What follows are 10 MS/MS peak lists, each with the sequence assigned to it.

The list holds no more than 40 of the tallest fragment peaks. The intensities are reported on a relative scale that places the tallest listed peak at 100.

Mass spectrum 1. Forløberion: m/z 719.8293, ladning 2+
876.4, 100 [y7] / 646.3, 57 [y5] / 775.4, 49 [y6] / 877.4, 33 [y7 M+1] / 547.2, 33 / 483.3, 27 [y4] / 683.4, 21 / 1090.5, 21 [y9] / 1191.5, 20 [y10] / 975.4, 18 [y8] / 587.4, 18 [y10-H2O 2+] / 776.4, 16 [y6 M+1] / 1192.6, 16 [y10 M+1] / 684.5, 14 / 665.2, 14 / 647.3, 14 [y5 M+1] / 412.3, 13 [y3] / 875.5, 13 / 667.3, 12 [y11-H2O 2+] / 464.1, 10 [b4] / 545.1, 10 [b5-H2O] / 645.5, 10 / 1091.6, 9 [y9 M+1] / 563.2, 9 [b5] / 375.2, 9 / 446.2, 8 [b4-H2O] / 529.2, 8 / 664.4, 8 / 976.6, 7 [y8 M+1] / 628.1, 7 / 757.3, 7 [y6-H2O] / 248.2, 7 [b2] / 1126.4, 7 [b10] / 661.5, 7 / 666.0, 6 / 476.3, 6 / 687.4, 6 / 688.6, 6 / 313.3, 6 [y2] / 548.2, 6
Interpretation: SC(+57.02)TDVTEYAVQR(+10.01)
Probability correct: 0.99
Elemental formula: C52[13C]6H93N13[15N]4O23S; Explained intensity: 74%; Organism: Homo sapiens

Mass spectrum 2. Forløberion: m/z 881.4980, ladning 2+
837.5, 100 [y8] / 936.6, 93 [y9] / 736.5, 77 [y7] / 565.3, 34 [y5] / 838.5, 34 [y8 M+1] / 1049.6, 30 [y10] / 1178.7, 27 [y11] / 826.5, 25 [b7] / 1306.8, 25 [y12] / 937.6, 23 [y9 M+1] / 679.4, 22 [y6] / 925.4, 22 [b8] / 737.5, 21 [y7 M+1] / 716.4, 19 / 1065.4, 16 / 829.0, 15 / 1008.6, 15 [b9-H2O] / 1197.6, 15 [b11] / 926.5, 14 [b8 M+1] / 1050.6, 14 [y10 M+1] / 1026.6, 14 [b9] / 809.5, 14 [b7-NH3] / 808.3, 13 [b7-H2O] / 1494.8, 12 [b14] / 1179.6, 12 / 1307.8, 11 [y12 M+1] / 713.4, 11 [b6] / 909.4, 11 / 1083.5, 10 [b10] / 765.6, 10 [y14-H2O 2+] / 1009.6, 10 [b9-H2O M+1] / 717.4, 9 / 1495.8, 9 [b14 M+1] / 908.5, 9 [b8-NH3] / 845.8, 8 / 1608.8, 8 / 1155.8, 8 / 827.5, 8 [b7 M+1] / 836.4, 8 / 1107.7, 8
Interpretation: VDQIQEIVTGNPTVIK(+8.01)
Probability correct: 0.99
Elemental formula: C71[13C]6H132N18[15N]2O26; Explained intensity: 86%; Organism: Homo sapiens

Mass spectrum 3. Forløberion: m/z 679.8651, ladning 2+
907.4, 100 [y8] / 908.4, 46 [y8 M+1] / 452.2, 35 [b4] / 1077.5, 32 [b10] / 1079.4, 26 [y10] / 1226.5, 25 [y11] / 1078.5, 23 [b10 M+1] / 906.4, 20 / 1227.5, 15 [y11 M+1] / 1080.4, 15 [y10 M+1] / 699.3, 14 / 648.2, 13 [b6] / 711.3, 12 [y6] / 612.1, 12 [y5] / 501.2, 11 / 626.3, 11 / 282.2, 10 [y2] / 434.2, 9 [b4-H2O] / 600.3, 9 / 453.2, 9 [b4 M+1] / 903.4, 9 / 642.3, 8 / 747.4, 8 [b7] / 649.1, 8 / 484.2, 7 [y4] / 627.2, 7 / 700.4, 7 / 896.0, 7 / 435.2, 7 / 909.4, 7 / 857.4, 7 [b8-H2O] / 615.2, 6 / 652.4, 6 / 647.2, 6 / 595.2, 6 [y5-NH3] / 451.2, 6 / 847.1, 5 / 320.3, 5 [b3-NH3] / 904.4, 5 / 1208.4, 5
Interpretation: K(+4.03)FGDPVVQSDMK(+4.03)
Probability correct: 0.99
Elemental formula: C59H87[2H]8N15O19S; Explained intensity: 72%; Organism: Homo sapiens

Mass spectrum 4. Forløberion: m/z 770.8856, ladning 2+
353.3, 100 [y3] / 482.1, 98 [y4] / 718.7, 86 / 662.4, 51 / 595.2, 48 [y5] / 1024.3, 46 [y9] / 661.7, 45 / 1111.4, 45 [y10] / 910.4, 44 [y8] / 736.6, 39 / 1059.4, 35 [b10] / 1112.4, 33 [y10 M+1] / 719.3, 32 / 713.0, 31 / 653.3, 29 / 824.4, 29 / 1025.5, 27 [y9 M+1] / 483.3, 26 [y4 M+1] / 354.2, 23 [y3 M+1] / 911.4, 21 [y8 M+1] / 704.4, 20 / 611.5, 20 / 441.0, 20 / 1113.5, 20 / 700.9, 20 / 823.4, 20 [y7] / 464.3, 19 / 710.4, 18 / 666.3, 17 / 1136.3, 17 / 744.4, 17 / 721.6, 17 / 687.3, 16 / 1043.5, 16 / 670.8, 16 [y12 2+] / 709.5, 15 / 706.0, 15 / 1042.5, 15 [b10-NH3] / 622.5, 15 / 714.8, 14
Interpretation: LSTQSNSNNIEPAR(+10.01)
Probability correct: 0.99
Elemental formula: C55[13C]6H103N17[15N]4O25; Explained intensity: 48%; Organism: Homo sapiens

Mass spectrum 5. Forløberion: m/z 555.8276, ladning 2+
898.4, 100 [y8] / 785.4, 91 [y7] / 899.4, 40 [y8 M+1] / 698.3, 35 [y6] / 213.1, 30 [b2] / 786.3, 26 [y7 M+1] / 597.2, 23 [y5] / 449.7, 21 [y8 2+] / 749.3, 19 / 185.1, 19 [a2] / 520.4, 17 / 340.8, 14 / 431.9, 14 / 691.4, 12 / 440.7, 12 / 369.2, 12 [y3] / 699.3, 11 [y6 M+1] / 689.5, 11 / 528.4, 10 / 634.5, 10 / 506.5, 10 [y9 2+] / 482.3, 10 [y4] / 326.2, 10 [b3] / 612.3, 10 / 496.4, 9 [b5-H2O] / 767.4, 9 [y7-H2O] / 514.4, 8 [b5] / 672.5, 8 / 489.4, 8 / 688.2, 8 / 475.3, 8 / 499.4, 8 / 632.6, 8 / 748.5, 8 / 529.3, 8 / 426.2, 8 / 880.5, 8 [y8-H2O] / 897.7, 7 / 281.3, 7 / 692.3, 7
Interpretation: VLISTDLTSR(+6.02)
Probability correct: 0.99
Elemental formula: C41[13C]6H85N13O17; Explained intensity: 68%; Organism: Homo sapiens

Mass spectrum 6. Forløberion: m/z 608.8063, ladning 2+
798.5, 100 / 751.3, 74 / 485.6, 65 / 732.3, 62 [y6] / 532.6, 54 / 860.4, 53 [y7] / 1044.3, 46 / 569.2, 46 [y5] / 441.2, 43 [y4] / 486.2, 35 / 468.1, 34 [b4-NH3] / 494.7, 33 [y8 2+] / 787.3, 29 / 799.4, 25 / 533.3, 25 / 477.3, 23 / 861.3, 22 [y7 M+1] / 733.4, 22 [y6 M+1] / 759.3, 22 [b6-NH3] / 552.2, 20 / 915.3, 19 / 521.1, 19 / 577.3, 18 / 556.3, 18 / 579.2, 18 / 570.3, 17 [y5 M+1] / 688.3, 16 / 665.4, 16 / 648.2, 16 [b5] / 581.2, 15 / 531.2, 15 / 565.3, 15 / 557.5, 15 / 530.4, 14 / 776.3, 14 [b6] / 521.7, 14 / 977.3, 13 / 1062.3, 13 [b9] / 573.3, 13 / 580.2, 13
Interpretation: DLQQYQSQAK(+8.01)
Probability correct: 0.99
Elemental formula: C45[13C]6H81N13[15N]2O19; Explained intensity: 35%; Organism: Homo sapiens

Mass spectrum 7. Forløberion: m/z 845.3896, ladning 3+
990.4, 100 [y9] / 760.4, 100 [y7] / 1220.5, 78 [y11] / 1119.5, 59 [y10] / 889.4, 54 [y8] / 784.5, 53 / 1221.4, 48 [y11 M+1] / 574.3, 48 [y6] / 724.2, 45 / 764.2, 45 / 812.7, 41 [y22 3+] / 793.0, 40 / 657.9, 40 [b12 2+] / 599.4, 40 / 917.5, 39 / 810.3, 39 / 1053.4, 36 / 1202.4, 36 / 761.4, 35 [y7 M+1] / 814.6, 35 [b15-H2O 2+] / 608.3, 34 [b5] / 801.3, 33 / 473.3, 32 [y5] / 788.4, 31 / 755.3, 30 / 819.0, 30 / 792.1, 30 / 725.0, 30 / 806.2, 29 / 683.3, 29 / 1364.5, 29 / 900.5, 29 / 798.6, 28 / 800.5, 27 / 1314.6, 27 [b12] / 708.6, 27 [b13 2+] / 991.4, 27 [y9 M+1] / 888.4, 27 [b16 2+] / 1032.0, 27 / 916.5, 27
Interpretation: VEHNQSYSQAGITETEWTSGSSK(+8.01)
Probability correct: 0.90
Elemental formula: C100[13C]6H160N28[15N]2O42; Explained intensity: 51%; Organism: Homo sapiens

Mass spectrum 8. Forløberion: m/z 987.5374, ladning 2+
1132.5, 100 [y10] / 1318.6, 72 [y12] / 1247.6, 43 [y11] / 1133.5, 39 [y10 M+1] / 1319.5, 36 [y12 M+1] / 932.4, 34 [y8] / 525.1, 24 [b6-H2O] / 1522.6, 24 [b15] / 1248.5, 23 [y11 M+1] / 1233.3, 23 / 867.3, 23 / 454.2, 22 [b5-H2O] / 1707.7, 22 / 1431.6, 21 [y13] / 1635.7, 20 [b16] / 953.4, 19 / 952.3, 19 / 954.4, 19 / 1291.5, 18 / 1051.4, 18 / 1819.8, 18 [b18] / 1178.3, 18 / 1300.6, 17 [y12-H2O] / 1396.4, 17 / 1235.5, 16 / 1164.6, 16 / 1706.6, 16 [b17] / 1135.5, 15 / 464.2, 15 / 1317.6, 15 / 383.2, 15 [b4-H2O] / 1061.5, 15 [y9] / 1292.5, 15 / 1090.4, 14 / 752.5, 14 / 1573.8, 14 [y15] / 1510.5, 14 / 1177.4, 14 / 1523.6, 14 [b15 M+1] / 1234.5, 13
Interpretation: ASLEAAIADAEQR(+10.01)GELAIK(+8.01)
Probability correct: 0.99
Elemental formula: C71[13C]12H142N18[15N]6O30; Explained intensity: 61%; Organism: Homo sapiens

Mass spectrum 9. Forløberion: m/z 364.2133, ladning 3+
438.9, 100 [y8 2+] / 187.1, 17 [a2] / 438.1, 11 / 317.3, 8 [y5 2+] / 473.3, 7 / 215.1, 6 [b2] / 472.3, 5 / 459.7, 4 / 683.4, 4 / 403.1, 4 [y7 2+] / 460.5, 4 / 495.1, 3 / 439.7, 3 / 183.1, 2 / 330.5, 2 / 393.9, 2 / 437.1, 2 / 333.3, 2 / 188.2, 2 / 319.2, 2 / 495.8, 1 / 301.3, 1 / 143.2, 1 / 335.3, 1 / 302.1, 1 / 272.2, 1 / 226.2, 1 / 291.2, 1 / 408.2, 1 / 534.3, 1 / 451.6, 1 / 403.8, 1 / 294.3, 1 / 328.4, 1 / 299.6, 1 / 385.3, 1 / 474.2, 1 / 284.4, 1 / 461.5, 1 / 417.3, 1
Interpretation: TLAGDVHIVR(+10.01)
Probability correct: 0.98
Elemental formula: C41[13C]6H81N11[15N]4O14; Explained intensity: 63%; Organism: Homo sapiens

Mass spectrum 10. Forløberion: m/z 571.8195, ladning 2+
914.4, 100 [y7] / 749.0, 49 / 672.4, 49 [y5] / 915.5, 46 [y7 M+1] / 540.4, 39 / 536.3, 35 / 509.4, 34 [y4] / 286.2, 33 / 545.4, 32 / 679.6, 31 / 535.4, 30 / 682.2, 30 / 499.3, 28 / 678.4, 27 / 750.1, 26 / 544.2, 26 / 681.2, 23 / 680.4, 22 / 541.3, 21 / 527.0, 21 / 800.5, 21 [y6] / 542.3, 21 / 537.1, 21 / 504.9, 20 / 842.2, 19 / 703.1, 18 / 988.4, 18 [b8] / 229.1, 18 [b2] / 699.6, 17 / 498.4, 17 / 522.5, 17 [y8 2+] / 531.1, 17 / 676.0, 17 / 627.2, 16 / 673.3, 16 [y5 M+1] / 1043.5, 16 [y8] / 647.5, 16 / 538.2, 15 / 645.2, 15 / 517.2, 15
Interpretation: VENQYQLLK(+8.01)
Probability correct: 0.99
Elemental formula: C45[13C]6H83N11[15N]2O16; Explained intensity: 32%; Organism: Homo sapiens

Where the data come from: The sample was taken from Homo sapiens. The sample: strain: RPE-1; material: cell lysate; extract: GFP nanotrap immunoprecipitation; silac channels: GFP (light), GFP-SNX3 (medium), GFP-SNX12 (heavy). The enzyme used for digestion was trypsin. Recorded with CID fragmentation (instrument: LTQ Orbitrap Velos). Expect fragment mass errors of up to 0.5 m/z.